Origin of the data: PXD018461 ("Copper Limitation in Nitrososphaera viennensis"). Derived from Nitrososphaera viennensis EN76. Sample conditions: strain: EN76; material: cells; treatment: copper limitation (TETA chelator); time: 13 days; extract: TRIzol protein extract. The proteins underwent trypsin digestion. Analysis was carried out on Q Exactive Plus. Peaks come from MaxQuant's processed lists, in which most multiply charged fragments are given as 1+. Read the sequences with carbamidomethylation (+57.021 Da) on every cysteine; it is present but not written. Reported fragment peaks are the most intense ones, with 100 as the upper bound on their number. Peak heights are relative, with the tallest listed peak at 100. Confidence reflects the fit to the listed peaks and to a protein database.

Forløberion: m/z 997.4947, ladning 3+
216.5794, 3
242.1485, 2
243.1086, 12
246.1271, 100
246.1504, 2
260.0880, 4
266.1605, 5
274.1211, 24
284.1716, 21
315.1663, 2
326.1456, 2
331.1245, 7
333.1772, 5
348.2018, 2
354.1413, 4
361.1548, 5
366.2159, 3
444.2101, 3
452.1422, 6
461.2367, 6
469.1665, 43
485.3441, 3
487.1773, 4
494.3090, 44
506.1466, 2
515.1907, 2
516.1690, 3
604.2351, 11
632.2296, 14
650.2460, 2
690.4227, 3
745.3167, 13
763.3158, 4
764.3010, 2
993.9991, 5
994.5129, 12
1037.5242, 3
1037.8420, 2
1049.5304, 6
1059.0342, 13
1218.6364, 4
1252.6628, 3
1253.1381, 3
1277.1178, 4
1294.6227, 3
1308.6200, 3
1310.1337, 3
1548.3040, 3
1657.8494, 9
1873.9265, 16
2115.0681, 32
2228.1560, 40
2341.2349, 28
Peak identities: 469.1665 [b5-18]; 2228.1560 [y22]; 2115.0681 [y21]; 2341.2349 [y23]; 1873.9265 [b17]; 632.2296 [b6-18]; 745.3167 [b7-18]; 243.1086 [internal GGQ]; 1657.8494 [b15]; 331.1245 [internal DTGG]; 461.2367 [y4]; 1049.5304 [y21-17^2]; 993.9991 [y20^2]; 333.1772 [y3]; 354.1413 [b4-18]; 1218.6364 [y13]; 487.1773 [b5]; 763.3158 [b7]; 1252.6628 [y24^2]; 444.2101 [y4-17]; 650.2460 [b6]; 315.1663 [y3-18]; 242.1485 [internal IQ]
Proposed sequence: EGGQDYLIQITDARPDTGGLSGATLQEGK
Chance of being right: 0.90
PTMs: none; Mass error: -0.2 ppm; Intensity explained: 47%; Bond coverage: 10 of 28; Protein match: Deoxyhypusine synthase (dys1, A0A060HMS3); Position in protein: 339-367; Protein's organism: Nitrososphaera viennensis; Measured neutral mass: 2989.462 Da; Order not fixed by the main ion series: E1-D5, I10-P15, G18-L25, E27-K29